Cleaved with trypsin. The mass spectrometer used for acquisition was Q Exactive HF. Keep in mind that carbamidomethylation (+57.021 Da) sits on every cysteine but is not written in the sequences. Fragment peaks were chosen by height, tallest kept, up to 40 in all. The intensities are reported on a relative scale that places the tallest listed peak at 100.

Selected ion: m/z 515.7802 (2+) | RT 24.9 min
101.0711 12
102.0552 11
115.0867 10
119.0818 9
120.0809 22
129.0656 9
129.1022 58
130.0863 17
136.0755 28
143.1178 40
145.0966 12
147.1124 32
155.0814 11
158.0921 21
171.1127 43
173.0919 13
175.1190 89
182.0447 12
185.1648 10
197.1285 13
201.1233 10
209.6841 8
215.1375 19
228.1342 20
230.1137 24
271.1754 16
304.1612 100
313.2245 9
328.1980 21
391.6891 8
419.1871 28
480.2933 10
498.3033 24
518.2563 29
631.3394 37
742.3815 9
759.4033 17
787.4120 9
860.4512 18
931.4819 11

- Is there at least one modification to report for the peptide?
  Modifications to report: none.

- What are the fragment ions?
  175.1190 = y1+ +R; 304.1612 = y2+ +E; 419.1871 = y3+ +D; 518.2563 = y4+ +V; 631.3394 = y5+ +L; 759.4033 = y6+ +Q; 860.4512 = y7+ +T; 931.4819 = y8+ +A; 171.1127 = b2+ +VA; 158.0921 = y1-NH3+; 143.1178 = a2+; 145.0966 = internal AT-CO; 155.0814 = internal AT-H2O; 173.0919 = internal AT; 230.1137 = internal TQ; 101.0711 = Imm-Q; 102.0552 = Imm-E

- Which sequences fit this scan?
  VATQLVDER
Estimated confidence: 0.99
Next best: none close

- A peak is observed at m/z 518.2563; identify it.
  m/z 518.2563 is assigned as y4+, that is, the last 4 residues (VDER), charge 1+.

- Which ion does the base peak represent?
  The peak at m/z 304.1612 is assigned to y2+, which represents the last 2 residues (ER), charge 1+.